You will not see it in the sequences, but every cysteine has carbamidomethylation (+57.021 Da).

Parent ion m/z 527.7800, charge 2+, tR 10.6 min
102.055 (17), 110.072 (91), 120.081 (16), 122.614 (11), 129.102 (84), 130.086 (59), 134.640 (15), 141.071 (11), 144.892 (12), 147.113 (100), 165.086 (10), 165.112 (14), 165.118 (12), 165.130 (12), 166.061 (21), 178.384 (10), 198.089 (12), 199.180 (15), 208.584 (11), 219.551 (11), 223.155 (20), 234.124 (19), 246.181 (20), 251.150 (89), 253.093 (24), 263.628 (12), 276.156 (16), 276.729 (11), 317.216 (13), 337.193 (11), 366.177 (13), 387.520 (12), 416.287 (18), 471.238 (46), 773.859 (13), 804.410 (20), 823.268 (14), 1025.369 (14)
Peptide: LHDGTDVAVK (near certain)
Modified residues: none; Formula: C45H75N13O16; Precursor error: -0.0 ppm; Matched intensity: 64%; Bonds covered: 7 of 9; From protein: Uncharacterized aarF domain-containing protein kinase 5 (Adck5, Q80V03); Organism: Mus musculus; Precursor neutral mass: 1053.545 Da; Order not shown by the fragments: G4-D6
Peaks accounted for: imm H at 110.072 | y1-H2O at 129.102 | y1-NH3 at 130.086 | y1 at 147.113 | a2 at 223.155 | y2 at 246.181 | b2 at 251.150 | internal-HD at 253.093 | y3 at 317.216 | b3 at 366.177 | y4 at 416.287 | y9++ at 471.238 | y8 at 804.410

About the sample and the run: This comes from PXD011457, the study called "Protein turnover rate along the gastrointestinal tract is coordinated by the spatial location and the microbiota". The specimen is from Mus musculus. The digesting enzyme was trypsin. Precursors were fragmented using HCD.